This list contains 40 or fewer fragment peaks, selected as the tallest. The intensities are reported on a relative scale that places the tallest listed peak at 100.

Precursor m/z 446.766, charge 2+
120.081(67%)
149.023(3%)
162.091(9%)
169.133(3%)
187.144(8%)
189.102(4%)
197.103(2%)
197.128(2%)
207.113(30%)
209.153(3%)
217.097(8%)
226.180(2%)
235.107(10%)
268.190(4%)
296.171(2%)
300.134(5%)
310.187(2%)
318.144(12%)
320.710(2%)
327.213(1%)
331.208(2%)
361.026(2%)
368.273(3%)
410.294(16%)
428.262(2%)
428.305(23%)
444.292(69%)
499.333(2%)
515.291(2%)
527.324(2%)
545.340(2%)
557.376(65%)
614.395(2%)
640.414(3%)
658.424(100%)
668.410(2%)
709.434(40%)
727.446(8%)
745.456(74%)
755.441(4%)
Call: FSTLGRVL, secure, 99%
Modifications: none
Chemical formula: C41H69N11O11
Calculated mass: 891.5178 Da
Matched intensity: 75%
Backbone bonds with an ion: 4 of 7
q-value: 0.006
Species: Homo sapiens
Order not shown by the fragments: G5-L8
Peaks accounted for: y4+ at 444.292, y5+ at 557.376, y6+ at 658.424, y7+ at 745.456, b2+ at 235.107, y6-H2O+ at 640.414, y6-H2O++ at 320.710, y7-H2O+ at 727.446, b2-H2O+ at 217.097, b3-H2O+ at 318.144, a2+ at 207.113, int(LGR) at 327.213, int(TLGR) at 428.262, immonium F at 120.081

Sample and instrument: This one is from Homo sapiens. Cells lysed, HLA-I complexes immunoprecipitated with W6/32, peptides acid-eluted, RP-HPLC fractionated (odd/even pools without beta2-microglobulin), label-free LC-MS/MS on Orbitrap Fusion Lumos with de novo sequencing. Sample conditions: strain: CD4.221 HLA-C*03:03 transfectant; material: B cell line cells; treatment: HIV-1 NL4-3 infection; extract: HLA class I-bound peptides (W6/32 immunoprecipitation). Keep in mind that nobody digested this sample with a protease before measuring it. MS instrument: Orbitrap Fusion Lumos.